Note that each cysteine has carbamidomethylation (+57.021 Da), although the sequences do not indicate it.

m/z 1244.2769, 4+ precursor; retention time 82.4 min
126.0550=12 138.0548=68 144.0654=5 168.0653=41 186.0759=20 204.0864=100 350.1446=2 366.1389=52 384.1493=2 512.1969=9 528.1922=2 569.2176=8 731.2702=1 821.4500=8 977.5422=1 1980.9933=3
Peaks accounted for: no ion series assigned
Peptide: unknown
Measured neutral mass: 4973.078 Da

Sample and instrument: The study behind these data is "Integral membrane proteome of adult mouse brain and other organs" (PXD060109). Taxon: Mus musculus. Recorded for this sample: genotype: wild type; material: bladder; extract: integral membrane fraction (carbonate-extracted); time: adult. For digestion, trypsin was used.